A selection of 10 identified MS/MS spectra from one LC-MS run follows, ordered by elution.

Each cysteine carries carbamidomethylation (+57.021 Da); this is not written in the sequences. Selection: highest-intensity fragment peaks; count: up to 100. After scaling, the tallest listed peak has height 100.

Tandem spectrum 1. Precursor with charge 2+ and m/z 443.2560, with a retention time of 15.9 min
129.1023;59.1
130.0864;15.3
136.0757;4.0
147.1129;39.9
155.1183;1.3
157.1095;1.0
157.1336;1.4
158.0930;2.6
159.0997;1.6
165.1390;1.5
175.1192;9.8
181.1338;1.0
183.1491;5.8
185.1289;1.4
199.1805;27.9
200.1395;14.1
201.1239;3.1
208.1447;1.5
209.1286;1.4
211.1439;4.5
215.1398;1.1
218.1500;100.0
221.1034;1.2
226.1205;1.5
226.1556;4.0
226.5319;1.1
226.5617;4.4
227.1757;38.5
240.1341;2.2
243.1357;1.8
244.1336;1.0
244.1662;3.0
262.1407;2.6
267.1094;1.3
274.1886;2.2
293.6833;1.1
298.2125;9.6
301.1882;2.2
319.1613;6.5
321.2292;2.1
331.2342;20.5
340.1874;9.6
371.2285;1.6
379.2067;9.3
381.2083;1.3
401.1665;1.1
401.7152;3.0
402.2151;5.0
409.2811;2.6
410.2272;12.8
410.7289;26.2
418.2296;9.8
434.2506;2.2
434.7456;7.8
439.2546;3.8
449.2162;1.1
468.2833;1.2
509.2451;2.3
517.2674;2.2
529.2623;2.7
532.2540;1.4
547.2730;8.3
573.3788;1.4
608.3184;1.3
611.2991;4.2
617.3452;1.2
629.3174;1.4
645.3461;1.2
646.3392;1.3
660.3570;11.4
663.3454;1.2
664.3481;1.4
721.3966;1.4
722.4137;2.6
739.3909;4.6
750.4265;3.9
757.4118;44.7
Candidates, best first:
1) KPLEVGDK (99%)
Fragment matches: y1-H2O at 129.1023, y1-NH3 at 130.0864, y1 at 147.1129, b2-H2O at 208.1447, b2-NH3 at 209.1286, b2 at 226.1556, y2 at 262.1407, y3 at 319.1613, b3-H2O at 321.2292, internal PLE at 340.1874, y7 2+ at 379.2067, internal EVGD at 401.1665, y4 at 418.2296, parent-H2O 2+ at 434.2506, parent-NH3 2+ at 434.7456, internal PLEV at 439.2546, b4 at 468.2833, y5-H2O at 529.2623, y5 at 547.2730, y6 at 660.3570, y7 at 757.4118

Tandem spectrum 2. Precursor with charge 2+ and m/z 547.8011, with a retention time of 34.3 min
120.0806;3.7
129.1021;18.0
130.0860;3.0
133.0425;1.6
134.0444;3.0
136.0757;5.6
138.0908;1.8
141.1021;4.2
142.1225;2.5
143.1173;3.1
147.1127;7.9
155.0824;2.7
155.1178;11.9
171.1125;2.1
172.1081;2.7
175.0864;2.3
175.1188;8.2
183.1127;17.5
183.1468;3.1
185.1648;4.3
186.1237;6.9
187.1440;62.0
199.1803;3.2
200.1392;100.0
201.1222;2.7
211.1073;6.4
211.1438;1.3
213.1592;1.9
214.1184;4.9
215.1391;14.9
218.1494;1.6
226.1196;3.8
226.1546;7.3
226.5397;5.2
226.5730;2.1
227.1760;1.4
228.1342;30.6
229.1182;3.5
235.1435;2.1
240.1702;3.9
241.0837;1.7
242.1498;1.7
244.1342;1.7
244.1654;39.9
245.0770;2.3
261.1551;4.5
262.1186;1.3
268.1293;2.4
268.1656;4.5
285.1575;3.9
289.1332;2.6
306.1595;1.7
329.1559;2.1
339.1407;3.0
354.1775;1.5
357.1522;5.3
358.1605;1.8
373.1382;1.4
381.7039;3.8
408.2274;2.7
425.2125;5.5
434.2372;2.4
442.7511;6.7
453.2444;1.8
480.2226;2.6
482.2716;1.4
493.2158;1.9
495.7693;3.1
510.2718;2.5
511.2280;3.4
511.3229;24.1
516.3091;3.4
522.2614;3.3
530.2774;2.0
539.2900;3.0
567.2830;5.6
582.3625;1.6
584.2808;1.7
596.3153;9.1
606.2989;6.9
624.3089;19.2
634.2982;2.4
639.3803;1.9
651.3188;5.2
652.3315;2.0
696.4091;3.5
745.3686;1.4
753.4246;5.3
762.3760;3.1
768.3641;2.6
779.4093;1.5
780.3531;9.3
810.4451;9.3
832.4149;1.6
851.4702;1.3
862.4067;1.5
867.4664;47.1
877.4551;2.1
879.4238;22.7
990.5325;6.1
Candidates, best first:
1) NLGGGGGAPGIPK (99%)
Fragment matches: y1-H2O at 129.1021, y1-NH3 at 130.0860, internal LG-CO at 143.1173, y1 at 147.1127, internal PG at 155.0824, internal LG at 171.1125, a2 at 200.1392, b2-NH3 at 211.1073, internal IP at 211.1438, internal GAP at 226.1196, y2-H2O at 226.1546, b2 at 228.1342, y2 at 244.1654, b3-NH3 at 268.1293, internal PGI at 268.1656, b3 at 285.1575, y11 2+ at 434.2372, y5 at 511.3229, parent-NH3 2+ at 539.2900, y6 at 582.3625, b8 at 584.2808, y7 at 639.3803, y8 at 696.4091, y9 at 753.4246, y10 at 810.4451, y11 at 867.4664

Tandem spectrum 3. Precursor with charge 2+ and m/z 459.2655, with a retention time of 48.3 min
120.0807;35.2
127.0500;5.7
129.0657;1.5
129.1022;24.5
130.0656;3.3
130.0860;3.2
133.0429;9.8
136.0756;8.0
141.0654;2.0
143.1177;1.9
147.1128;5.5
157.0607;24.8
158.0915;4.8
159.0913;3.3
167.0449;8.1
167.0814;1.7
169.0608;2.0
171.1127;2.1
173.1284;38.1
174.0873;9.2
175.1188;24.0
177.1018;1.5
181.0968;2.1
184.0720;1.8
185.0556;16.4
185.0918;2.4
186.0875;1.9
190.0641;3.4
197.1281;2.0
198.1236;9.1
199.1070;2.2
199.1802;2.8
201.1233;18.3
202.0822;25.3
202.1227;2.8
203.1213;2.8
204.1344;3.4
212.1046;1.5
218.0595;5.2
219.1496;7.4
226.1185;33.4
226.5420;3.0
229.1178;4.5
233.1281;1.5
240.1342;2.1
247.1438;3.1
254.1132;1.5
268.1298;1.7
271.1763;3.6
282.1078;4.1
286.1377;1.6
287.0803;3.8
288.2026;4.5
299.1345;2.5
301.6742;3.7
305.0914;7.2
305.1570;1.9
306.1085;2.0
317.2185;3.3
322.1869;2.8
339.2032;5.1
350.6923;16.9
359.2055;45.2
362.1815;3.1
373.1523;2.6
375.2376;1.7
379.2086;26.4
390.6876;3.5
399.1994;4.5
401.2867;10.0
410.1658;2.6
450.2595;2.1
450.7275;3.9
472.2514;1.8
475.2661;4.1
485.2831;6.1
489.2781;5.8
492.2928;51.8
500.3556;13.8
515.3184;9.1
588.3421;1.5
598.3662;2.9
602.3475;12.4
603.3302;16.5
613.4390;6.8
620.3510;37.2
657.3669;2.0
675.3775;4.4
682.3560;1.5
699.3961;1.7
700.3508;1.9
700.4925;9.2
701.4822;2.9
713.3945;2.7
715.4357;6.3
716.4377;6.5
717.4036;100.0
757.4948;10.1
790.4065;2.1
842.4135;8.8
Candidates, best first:
1) CGSLVIIR (90%)
Fragment matches: a1 at 133.0429, y1-NH3 at 158.0915, y1 at 175.1188, a2 at 190.0641, b2 at 218.0595, y2-NH3 at 271.1763, b3-H2O at 287.0803, y2 at 288.2026, b3 at 305.0914, y3 at 401.2867, parent-H2O 2+ at 450.2595, y4 at 500.3556, y5 at 613.4390, y7 at 757.4948

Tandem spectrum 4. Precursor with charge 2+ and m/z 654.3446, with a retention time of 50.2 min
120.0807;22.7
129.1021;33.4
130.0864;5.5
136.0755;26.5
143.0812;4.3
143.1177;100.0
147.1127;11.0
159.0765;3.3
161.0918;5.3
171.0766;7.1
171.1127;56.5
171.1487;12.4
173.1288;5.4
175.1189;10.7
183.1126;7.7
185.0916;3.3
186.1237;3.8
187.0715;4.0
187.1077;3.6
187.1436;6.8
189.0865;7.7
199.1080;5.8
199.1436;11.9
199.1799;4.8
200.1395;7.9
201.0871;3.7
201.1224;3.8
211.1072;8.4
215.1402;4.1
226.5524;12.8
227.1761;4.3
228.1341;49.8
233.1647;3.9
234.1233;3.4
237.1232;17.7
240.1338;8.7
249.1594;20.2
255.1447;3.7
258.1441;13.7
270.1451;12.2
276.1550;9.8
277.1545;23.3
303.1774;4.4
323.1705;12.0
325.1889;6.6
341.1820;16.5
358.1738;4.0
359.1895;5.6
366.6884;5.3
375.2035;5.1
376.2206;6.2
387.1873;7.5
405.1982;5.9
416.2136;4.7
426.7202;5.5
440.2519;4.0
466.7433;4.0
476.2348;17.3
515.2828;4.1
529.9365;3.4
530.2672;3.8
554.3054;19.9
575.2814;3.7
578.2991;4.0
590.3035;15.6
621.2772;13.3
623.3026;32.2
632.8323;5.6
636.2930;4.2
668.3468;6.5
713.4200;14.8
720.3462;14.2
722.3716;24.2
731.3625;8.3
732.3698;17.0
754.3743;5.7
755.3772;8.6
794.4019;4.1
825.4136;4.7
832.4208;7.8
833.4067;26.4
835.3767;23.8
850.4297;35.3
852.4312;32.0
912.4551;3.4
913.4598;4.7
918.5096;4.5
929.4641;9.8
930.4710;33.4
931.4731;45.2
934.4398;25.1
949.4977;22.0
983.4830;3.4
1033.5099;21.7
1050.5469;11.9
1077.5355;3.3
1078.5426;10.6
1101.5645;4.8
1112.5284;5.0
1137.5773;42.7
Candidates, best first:
1) AVSTVQVFAEEK (99%)
Fragment matches: imm(F) at 120.0807, y1-H2O at 129.1021, y1-NH3 at 130.0864, a2 at 143.1177, y1 at 147.1127, internal ST-CO at 161.0918, internal ST-H2O at 171.0766, b2 at 171.1127, internal TV-CO at 173.1288, internal TV-H2O at 183.1126, internal VS at 187.1077, internal ST at 189.0865, internal VQ-CO at 200.1395, internal AE at 201.0871, internal TV at 201.1224, internal VQ at 228.1341, b3-H2O at 240.1338, b3 at 258.1441, y2 at 276.1550, b4-H2O at 341.1820, b4 at 359.1895, internal QVF at 375.2035, y3-H2O at 387.1873, y3 at 405.1982, internal STVQ at 416.2136, b5-H2O at 440.2519, y8-NH3 2+ at 466.7433, y4 at 476.2348, y5 at 623.3026, y6 at 722.3716, y7-H2O at 832.4208, y7-NH3 at 833.4067, y7 at 850.4297, y8 at 949.4977, y9-NH3 at 1033.5099, y9 at 1050.5469, y10 at 1137.5773

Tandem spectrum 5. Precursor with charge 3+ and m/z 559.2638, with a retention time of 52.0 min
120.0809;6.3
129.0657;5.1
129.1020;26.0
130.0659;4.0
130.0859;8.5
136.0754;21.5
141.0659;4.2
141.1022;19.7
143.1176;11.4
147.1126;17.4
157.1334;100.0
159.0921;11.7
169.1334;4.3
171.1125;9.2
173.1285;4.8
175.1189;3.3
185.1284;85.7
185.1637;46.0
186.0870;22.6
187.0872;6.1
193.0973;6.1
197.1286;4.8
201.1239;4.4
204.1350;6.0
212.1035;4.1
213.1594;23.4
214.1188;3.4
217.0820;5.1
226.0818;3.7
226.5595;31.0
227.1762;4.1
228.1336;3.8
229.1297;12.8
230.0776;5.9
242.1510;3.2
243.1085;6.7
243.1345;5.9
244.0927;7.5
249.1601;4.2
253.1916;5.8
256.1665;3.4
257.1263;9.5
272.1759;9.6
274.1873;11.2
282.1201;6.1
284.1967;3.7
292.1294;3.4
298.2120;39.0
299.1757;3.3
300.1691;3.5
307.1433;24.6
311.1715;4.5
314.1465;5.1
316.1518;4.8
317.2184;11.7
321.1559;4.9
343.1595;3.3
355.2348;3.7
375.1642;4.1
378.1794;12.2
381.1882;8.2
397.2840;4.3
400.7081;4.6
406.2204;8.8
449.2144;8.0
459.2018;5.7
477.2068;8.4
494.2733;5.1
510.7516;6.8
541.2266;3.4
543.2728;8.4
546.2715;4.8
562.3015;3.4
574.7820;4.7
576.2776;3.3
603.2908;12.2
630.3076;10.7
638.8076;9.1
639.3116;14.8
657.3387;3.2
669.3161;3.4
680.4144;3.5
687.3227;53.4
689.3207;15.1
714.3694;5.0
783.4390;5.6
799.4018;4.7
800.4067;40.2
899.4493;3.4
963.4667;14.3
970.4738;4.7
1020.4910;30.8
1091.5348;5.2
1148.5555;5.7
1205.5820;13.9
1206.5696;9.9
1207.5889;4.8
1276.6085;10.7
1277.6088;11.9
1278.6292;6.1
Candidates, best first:
1) LWDNANYFKTEM(ox)K (85%)
2) none of these (15%)
Fragment matches: imm(F) at 120.0809, y1-H2O at 129.1020, y1-NH3 at 130.0859, imm(Y) at 136.0754, y1 at 147.1126, imm(W) at 159.0921, a2 at 272.1759, b2 at 300.1691, y6 at 799.4018
Probably co-isolated: AILVAGGAGYIGSHVCK (3+, m/z 558.30): b2 at 185.1284, b3 at 298.2120, y2 at 307.1433, b4 at 397.2840, y4 at 543.2728, y5 at 630.3076, y6 at 687.3227, y7 at 800.4067, y8 at 963.4667, y9 at 1020.4910, y10 at 1091.5348, y11 at 1148.5555, y13 at 1276.6085

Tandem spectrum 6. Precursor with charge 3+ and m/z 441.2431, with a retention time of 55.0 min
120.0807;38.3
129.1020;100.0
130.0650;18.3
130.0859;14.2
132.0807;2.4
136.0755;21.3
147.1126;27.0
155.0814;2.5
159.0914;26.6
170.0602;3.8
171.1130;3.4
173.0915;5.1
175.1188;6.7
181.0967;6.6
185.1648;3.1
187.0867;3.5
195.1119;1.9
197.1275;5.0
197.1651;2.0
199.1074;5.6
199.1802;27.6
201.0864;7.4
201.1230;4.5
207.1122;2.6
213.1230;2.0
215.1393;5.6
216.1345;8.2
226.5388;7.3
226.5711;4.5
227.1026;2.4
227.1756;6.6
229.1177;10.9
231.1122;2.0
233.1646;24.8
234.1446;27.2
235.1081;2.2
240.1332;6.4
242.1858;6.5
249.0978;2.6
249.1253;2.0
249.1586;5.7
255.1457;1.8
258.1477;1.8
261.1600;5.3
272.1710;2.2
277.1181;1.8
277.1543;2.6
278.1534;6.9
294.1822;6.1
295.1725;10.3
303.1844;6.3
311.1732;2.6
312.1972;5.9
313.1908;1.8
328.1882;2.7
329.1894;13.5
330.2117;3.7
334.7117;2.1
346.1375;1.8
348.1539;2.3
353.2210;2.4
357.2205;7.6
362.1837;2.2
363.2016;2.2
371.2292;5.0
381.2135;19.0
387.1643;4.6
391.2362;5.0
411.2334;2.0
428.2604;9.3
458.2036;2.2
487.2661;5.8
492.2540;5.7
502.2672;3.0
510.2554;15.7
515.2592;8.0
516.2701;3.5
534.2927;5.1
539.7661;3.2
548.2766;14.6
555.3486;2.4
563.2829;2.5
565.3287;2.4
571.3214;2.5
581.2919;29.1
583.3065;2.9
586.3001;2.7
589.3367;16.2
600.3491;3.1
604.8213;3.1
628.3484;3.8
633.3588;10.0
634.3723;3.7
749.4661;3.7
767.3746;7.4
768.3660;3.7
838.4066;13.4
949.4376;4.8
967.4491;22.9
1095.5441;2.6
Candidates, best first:
1) IIKEAWAEFSK (99%)
Fragment matches: imm(F) at 120.0807, y1-H2O at 129.1020, y1-NH3 at 130.0859, y1 at 147.1126, imm(W) at 159.0914, a2 at 199.1802, y2-H2O at 216.1345, b2 at 227.1756, y2 at 234.1446, internal AEF at 348.1539, internal IKE-H2O at 353.2210, y3-H2O at 363.2016, internal IKE at 371.2292, y3 at 381.2135, internal EAW at 387.1643, internal EAWA at 458.2036, y4 at 510.2554, internal KEAW at 515.2592, y9-NH3 2+ at 539.7661, y9 2+ at 548.2766, b5 at 555.3486, y5-H2O at 563.2829, y5 at 581.2919, y10 2+ at 604.8213, y6 at 767.3746, y7 at 838.4066, y8-H2O at 949.4376, y8 at 967.4491, y9 at 1095.5441
Probably co-isolated: YLKEVVPTLMK (3+, m/z 440.92): b2 at 277.1543, y2 at 278.1534, y3 at 391.2362, b4 at 534.2927, y5 at 589.3367, b5 at 633.3588

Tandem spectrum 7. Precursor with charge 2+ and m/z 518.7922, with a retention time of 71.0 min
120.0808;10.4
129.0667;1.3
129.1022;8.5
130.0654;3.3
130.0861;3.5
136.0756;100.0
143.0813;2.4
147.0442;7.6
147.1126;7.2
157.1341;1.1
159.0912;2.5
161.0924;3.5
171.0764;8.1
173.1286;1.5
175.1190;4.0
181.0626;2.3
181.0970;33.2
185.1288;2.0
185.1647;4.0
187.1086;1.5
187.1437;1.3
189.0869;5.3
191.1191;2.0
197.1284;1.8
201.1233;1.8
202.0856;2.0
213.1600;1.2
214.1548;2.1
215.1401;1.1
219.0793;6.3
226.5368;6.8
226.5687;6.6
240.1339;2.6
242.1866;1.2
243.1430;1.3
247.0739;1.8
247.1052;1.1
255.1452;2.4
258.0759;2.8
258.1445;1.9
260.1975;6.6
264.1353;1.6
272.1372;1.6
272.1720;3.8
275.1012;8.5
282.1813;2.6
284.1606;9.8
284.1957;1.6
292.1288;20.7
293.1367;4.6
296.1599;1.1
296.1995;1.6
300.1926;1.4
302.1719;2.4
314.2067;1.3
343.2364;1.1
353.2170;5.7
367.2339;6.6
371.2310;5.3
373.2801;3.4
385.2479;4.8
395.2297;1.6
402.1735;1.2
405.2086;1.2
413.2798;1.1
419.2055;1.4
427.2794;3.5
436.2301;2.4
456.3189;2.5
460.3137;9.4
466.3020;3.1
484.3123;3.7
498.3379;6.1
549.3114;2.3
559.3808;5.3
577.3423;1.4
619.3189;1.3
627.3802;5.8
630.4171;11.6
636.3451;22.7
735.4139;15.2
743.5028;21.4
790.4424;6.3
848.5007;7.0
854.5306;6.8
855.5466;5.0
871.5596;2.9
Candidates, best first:
1) STLVSLFNR (99%)
Fragment matches: imm(F) at 120.0808, a2 at 161.0924, b2-H2O at 171.0764, y1 at 175.1190, b2 at 189.0869, y2-NH3 at 272.1372, b3-H2O at 284.1606, b3 at 302.1719, y3-NH3 at 419.2055, y3 at 436.2301, y4 at 549.3114, y5-NH3 at 619.3189, y5 at 636.3451, y6 at 735.4139, y7 at 848.5007
Probably co-isolated: YQLAVSLLK (2+, m/z 517.81): y1 at 147.1126, y2 at 260.1975, b2 at 292.1288, y3 at 373.2801, y4 at 460.3137, y5 at 559.3808, y6 at 630.4171, y7 at 743.5028, y8 at 871.5596

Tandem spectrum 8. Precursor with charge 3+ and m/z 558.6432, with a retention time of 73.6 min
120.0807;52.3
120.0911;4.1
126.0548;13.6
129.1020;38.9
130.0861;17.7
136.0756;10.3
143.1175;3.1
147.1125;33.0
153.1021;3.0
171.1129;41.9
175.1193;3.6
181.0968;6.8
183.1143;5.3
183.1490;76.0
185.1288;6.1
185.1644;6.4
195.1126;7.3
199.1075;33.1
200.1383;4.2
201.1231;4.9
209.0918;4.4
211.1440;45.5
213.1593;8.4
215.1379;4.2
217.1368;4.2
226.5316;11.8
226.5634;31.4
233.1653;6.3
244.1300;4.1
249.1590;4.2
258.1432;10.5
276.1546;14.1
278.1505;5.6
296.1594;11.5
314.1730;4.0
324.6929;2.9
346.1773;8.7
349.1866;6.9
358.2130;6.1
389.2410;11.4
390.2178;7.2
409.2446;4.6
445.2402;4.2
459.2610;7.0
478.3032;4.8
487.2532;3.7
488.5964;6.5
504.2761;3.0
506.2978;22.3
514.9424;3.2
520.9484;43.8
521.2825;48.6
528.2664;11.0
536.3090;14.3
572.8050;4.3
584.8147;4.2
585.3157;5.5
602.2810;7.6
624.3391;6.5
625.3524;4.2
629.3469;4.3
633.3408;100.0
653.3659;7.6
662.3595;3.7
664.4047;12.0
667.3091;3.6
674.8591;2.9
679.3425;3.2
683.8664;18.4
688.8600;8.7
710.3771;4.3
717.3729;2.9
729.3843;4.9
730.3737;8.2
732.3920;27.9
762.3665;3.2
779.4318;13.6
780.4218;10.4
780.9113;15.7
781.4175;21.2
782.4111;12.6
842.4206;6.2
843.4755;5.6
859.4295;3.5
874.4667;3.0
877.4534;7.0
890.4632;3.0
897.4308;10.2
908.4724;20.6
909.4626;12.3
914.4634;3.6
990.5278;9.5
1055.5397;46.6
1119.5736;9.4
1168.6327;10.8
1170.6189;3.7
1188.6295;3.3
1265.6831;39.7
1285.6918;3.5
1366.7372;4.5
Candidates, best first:
1) IPPTPLFEDKFLEK (99%)
Fragment matches: imm(F) at 120.0807, y1-H2O at 129.1020, y1-NH3 at 130.0861, y1 at 147.1125, internal PT-CO at 171.1129, internal PT-H2O at 181.0968, a2 at 183.1490, internal PP at 195.1126, internal PT at 199.1075, b2 at 211.1440, internal DK at 244.1300, y2-H2O at 258.1432, y2 at 276.1546, internal PPT-H2O at 278.1505, internal PPT at 296.1594, internal PLF at 358.2130, y3 at 389.2410, y6 2+ at 390.2178, b4 at 409.2446, internal TPLF at 459.2610, a5 at 478.3032, internal PLFE at 487.2532, y12 3+ at 488.5964, b5 at 506.2978, y13 3+ at 520.9484, y13 3+ M+1 at 521.2825, y8 2+ at 528.2664, y4 at 536.3090, y9 2+ at 584.8147, y9 2+ M+1 at 585.3157, internal PLFED at 602.2810, y10-H2O 2+ at 624.3391, y10 2+ at 633.3408, internal PPTPLF at 653.3659, y5 at 664.4047, y11-H2O 2+ at 674.8591, y11 2+ at 683.8664, internal PLFEDK at 730.3737, y12 2+ at 732.3920, y6 at 779.4318, y13 2+ at 780.9113, y13 2+ M+1 at 781.4175, y7-H2O at 890.4632, y7 at 908.4724, y8 at 1055.5397, y9 at 1168.6327, y10 at 1265.6831, b11 at 1285.6918, y11 at 1366.7372

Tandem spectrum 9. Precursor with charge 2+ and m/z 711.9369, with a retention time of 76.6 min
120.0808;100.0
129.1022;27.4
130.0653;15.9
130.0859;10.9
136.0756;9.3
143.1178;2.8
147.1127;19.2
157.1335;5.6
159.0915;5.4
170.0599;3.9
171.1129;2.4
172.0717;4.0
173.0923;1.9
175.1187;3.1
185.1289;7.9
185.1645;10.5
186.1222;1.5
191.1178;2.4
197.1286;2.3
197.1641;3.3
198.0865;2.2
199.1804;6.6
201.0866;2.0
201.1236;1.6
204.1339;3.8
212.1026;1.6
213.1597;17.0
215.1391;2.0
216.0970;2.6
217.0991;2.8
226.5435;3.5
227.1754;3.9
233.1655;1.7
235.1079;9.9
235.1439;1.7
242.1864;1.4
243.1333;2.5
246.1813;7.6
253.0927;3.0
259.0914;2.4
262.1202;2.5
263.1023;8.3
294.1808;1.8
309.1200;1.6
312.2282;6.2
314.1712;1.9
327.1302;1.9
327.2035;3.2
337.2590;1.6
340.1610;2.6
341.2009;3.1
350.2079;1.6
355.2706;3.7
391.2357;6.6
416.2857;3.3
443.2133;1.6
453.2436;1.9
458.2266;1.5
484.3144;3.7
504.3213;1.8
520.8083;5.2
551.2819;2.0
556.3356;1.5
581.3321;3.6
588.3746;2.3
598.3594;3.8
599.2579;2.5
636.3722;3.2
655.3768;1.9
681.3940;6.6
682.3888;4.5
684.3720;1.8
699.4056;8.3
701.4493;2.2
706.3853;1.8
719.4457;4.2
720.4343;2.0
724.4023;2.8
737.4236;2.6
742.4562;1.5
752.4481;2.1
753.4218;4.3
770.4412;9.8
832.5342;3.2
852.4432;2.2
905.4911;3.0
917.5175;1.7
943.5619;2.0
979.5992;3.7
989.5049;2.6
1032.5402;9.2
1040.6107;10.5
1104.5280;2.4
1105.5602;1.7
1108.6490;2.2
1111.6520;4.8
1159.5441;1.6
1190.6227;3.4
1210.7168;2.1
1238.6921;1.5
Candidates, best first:
1) VLVAPNQLSLAIGK (99%)
Fragment matches: y1-H2O at 129.1022, y1-NH3 at 130.0859, y1 at 147.1127, a2 at 185.1645, y2-H2O at 186.1222, y2 at 204.1339, b2 at 213.1597, b3 at 312.2282, internal PNQ at 340.1610, internal PNQL at 453.2436, y5-NH3 at 484.3144, y10 2+ at 520.8083, y6 at 588.3746, y7 at 701.4493, y9 at 943.5619, y10 at 1040.6107, y11 at 1111.6520, y12 at 1210.7168

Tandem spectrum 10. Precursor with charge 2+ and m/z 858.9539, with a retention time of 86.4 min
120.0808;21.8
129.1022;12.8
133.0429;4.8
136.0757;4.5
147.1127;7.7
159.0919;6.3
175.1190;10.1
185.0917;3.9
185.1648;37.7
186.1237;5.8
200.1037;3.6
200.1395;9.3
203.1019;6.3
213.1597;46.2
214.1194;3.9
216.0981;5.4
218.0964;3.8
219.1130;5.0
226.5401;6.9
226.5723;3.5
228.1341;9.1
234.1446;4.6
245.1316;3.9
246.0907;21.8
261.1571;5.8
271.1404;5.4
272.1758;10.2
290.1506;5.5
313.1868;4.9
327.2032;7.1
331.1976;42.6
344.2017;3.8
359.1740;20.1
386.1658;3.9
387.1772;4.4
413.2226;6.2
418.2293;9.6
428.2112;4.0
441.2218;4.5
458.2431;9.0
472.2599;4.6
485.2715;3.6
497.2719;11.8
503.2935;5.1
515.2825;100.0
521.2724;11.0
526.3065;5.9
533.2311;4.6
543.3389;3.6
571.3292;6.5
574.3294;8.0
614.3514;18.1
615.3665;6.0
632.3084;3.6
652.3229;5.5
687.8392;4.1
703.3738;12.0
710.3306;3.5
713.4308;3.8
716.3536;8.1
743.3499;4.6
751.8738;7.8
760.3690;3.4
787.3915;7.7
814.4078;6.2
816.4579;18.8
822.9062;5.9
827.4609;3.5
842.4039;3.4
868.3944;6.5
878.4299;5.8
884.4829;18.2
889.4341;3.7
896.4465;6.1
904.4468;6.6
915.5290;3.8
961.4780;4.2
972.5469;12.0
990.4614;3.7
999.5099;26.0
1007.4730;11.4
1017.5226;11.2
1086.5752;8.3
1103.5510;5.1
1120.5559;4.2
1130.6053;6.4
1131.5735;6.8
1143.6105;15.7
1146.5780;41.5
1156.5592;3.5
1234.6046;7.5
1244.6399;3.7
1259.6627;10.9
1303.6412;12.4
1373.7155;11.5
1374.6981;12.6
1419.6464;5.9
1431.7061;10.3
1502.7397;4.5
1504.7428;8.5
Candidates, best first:
1) VLMNLFDGNVVPSPSK (99%)
Fragment matches: imm(F) at 120.0808, y1-H2O at 129.1022, y1 at 147.1127, internal PS at 185.0917, a2 at 185.1648, internal NV-CO at 186.1237, internal NL-CO at 200.1395, b2 at 213.1597, internal NV at 214.1194, internal MN-CO at 218.0964, internal NL at 228.1341, y2 at 234.1446, internal LM at 245.1316, internal MN at 246.0907, internal GNV at 271.1404, y3-H2O at 313.1868, y3 at 331.1976, b3 at 344.2017, internal LMN at 359.1740, internal DGNV at 386.1658, y4 at 418.2293, b4 at 458.2431, internal LMNL at 472.2599, y5-H2O at 497.2719, y5 at 515.2825, b5 at 571.3292, y6 at 614.3514, y8 at 827.4609, y9 at 884.4829, y10 at 999.5099, b10 at 1103.5510, y11 at 1146.5780, y12 at 1259.6627, y13 at 1373.7155, y14 at 1504.7428

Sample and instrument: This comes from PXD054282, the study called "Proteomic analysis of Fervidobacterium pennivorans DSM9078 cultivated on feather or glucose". organism=Fervidobacterium pennivorans DSM 9078. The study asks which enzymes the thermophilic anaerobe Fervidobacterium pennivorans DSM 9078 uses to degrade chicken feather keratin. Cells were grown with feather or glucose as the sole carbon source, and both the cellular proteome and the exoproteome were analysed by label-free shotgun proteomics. Proteins were extracted by bead-beating, briefly run into SDS-PAGE as a single band, alkylated and digested with trypsin. Peptides were analysed on an Orbitrap Exploris 480 in data-dependent mode and quantified by spectral counting. Experimental condition: strain: DSM 9078; genome: CP003260. The proteins underwent trypsin digestion. The instrument was Orbitrap Exploris 480.